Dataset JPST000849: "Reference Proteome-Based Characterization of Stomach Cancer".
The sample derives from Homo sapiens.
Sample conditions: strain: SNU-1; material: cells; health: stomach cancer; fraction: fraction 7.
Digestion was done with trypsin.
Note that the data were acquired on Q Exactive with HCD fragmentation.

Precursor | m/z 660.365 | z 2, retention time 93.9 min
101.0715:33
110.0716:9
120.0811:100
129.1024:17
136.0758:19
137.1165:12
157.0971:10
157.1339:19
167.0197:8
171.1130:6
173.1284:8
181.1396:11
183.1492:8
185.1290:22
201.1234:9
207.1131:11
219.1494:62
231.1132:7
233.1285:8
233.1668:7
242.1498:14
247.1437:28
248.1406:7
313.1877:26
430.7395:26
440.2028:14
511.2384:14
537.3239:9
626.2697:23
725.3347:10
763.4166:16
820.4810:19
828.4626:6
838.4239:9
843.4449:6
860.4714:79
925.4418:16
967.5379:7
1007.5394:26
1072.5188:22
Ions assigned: 181.1396 -> y(1); 537.3239 -> y(4); 763.4166 -> y(6); 860.4714 -> y(7); 430.7395 -> y(7)++; 1007.5394 -> y(8); 185.1290 -> b(2); 313.1877 -> b(3); 843.4449 -> y(7)-NH3; 157.1339 -> a(2); 242.1498 -> internal LQ; 101.0715 -> Imm-Q; 120.0811 -> Imm-F
Peptide: ALQFPPEGWLR[Label:13C(6)] [confident, 99%]
Molecular formula: C57[13C]6H92N16O15
Calculated mass: 1318.7129 Da
Cleavages seen: 6 of 10
Taxon: Homo sapiens
Precursor neutral mass: 1318.715 Da